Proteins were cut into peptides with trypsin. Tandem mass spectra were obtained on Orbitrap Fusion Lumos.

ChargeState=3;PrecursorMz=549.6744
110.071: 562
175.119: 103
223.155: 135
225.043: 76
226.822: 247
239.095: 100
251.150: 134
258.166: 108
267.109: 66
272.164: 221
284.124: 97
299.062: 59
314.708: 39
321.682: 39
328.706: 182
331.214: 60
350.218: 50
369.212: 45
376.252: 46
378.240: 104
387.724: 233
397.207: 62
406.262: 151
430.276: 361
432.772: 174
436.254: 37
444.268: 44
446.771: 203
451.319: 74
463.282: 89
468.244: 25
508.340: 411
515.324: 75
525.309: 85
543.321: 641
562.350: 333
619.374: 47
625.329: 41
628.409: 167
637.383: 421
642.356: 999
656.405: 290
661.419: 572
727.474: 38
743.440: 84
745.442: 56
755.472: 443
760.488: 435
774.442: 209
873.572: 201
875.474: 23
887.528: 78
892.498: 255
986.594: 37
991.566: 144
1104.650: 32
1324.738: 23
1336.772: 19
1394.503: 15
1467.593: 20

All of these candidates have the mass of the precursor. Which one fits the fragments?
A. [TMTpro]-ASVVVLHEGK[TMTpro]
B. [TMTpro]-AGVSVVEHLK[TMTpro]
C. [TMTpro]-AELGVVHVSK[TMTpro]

A, that is, [TMTpro]-ASVVVLHEGK[TMTpro].

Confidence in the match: 0.99
Peak assignments:
imm H 110.07
internal VLH 350.22
b1+ 376.25
y4++ 387.72
y5++ 444.27
y1+ 451.32
b2+ 463.28
y2+ 508.34
b3+ 562.35
y3-H2O+ 619.37
y3+ 637.38
b4+ 661.42
b5+ 760.49
y4+ 774.44
b6+ 873.57
y5+ 887.53
y6+ 986.59
Probable second peptide in the scan: [TMTpro]-THIVHLPDAIAR/3 at m/z 549.66, with y1+ 175.12, y4+ 430.28, b2+ 543.32, y6+ 642.36, b3+ 656.41, b4+ 755.47, y8+ 892.50, y9+ 991.57, y10+ 1104.65